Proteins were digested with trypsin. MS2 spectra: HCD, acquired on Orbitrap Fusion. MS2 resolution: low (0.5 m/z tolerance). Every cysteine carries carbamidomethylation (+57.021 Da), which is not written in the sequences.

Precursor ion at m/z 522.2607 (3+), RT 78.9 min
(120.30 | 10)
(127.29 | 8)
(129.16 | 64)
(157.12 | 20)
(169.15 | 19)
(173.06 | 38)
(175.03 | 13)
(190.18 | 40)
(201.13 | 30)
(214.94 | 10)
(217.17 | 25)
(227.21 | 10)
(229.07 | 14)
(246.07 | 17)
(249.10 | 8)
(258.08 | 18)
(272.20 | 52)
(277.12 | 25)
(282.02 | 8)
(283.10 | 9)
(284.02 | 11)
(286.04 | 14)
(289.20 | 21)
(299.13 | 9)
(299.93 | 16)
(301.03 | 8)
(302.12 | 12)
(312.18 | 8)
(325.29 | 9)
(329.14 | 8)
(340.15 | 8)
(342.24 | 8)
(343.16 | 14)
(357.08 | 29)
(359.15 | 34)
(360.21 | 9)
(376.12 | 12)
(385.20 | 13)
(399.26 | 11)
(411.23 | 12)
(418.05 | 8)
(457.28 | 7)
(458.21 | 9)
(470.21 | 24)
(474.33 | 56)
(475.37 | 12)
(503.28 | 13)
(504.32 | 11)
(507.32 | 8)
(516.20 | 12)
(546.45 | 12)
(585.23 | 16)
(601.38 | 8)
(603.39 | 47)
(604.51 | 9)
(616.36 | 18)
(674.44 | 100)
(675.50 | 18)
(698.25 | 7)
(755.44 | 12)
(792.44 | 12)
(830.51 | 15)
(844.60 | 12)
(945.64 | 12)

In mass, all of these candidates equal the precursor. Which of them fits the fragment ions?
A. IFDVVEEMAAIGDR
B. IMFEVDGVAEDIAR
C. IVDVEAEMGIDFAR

It's B: IMFEVDGVAEDIAR.

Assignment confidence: 0.99
Fragment ions: y6 674.44; y4 474.33; y5 603.39; y3 359.15; a2 217.17; y1-H2O 157.12; y6 13C 675.50; y2 246.07; y8 830.51; b4-H2O 503.28; b7 792.44; y4 13C 475.37; b10²⁺ 546.45; y9 945.64; b2-H2O 227.21; y5 13C 604.51; y3 13C 360.21; y3-NH3 342.24; y4-NH3 457.28